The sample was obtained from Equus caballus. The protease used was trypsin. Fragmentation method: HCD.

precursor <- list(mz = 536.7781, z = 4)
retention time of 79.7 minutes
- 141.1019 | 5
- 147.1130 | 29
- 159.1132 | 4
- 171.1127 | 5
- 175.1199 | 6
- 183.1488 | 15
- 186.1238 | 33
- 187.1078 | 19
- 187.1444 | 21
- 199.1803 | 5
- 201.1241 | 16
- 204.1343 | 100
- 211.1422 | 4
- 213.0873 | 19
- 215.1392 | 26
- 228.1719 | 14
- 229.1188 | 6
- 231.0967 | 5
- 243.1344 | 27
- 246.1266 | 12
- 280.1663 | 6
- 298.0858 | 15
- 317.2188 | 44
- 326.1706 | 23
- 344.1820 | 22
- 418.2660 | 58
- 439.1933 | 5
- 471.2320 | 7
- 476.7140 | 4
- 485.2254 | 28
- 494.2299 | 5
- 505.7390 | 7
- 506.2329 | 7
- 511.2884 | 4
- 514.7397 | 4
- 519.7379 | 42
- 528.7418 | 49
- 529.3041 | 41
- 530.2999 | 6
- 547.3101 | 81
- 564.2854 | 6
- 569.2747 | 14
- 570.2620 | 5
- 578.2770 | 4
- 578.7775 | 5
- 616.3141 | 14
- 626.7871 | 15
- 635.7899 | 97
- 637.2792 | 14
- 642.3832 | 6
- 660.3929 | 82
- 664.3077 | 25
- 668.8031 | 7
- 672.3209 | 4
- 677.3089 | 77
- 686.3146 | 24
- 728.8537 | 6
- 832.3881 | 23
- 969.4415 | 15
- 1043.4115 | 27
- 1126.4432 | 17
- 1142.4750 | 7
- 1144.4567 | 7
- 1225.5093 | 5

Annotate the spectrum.
mz,ion
147.1130,y1
204.1343,y2
317.2188,y3
159.1132,y3^2
418.2660,y4
547.3101,y5
660.3929,y6
228.1719,b2
616.3141,b5
832.3881,b7
969.4415,b8
485.2254,b8^2
528.7418,b9^2
578.2770,b10^2
635.7899,b11^2
686.3146,b12^2
186.1238,y2-H2O
187.1078,y2-NH3
201.1241,y4-NH3^2
642.3832,y6-H2O
211.1422,b2-NH3
476.7140,b8-NH3^2
519.7379,b9-H2O^2
569.2747,b10-H2O^2
626.7871,b11-H2O^2
677.3089,b12-H2O^2
171.1127,int(LG)
187.1444,int(TL-CO)
213.0873,int(ET-H2O)
215.1392,int(TL)
229.1188,int(ID)
231.0967,int(ET)
243.1344,int(LE)
326.1706,int(LET-H2O)
344.1820,int(LET)
439.1933,int(HSVD)
578.7775,b10^2 isotope

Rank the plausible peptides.
KVC[Carbamidomethyl]IDSEHSVDTLLETLGK
Est. probability: 99%

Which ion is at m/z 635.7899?
m/z 635.7899 corresponds to b11^2, i.e. the first 11 residues (KVCIDSEHSVD), charge 2+.

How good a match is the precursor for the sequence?
Referenced to the computed m/z of 536.7780, the error is +0.1 ppm.

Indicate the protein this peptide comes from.
Copper transport protein ATOX1 (A0A9L0RWE3), residues 79 to 97.

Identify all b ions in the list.
b2, b5, b7, b8, b9, b10, b11 and b12.